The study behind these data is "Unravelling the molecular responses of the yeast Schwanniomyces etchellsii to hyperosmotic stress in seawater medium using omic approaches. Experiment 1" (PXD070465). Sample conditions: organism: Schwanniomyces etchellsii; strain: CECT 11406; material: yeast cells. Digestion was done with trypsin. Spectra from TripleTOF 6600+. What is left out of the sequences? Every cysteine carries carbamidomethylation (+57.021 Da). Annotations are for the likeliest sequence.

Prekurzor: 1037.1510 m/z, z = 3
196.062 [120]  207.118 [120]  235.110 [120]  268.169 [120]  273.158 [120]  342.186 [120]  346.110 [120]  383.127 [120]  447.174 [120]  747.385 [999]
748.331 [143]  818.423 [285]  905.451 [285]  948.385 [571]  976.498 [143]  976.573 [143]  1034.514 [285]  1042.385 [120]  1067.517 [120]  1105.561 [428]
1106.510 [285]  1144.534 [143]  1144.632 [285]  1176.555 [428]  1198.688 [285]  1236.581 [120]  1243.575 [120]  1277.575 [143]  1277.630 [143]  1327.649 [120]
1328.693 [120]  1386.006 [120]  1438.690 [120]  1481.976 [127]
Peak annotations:
- 235.110: b2
- 747.385: y7
- 818.423: y8
- 905.451: y9
- 948.385: b9
- 1034.514: y10
- 1144.534: b11
- 1176.555: y12
- 1277.630: y13
Peptide: AYTEDPEAAPVSESVGTQTAAESAPVTSESK
Reliability: very likely, 90%
Calculated monoisotopic mass: 3108.4259 Da; Error: +1.7 ppm; Intensity explained: 46%; Backbone bonds with an ion: 9 of 30; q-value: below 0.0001